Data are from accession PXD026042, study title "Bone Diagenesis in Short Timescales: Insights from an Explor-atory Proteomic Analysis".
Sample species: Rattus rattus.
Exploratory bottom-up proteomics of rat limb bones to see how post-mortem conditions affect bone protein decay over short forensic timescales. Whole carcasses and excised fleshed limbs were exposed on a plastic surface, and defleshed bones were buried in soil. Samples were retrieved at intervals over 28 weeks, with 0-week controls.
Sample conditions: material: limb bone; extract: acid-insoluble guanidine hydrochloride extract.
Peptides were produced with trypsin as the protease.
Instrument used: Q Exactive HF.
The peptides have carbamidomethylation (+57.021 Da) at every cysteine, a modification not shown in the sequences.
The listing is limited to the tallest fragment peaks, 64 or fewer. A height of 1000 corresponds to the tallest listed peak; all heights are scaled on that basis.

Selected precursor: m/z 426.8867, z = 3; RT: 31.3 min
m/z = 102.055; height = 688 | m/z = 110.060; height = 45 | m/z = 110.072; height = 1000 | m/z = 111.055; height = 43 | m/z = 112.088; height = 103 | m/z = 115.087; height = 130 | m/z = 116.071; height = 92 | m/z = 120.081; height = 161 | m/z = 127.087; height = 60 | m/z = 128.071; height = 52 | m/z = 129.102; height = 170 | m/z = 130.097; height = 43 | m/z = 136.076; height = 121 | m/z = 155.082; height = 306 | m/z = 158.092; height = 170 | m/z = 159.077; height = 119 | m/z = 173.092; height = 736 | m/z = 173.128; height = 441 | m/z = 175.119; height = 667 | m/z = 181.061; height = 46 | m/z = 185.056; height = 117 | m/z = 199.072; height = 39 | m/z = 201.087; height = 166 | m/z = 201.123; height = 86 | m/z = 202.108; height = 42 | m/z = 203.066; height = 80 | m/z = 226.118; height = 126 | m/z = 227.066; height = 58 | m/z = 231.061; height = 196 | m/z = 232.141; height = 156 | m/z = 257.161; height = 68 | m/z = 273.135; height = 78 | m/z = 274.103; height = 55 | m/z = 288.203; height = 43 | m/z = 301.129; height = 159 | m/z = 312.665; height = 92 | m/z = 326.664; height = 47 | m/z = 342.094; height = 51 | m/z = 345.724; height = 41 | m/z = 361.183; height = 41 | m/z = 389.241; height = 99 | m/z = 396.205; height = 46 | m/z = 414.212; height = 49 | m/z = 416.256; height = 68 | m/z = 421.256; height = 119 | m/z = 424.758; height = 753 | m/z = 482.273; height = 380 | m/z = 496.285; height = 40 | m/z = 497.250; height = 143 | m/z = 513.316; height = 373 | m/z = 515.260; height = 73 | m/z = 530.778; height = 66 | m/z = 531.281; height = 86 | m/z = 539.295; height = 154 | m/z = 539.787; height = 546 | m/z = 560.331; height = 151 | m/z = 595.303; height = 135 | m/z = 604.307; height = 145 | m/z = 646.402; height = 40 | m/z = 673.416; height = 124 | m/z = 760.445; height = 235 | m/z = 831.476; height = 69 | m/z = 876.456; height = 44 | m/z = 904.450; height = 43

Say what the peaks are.
102.055 → imm(E)
112.088 → imm(R-NH3)
120.081 → imm(F)
158.092 → y1-NH3
159.077 → int AS
173.092 → a2
173.128 → int SL-CO
175.119 → y1
201.087 → b2
201.123 → int SL
203.066 → int DD-CO
231.061 → int DD
257.161 → y2-NH3
274.103 → int DAS
345.724 → y5++
389.241 → y6++
421.256 → y3
424.758 → y7++
482.273 → y8++
530.778 → y9-H2O++
531.281 → y9-H2O++ M+1
539.787 → y9++
560.331 → y4-NH3
595.303 → y10-H2O++
604.307 → y10++
673.416 → y5-NH3
760.445 → y6-NH3

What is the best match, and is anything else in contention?
AEDDASLRFVR, confident

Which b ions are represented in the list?
b2.

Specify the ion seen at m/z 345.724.
m/z 345.724 = y5++; the last 5 residues (LRFVR), charge 2+.

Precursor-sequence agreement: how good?
With a calculated m/z of 426.8861, the error comes to +1.4 ppm.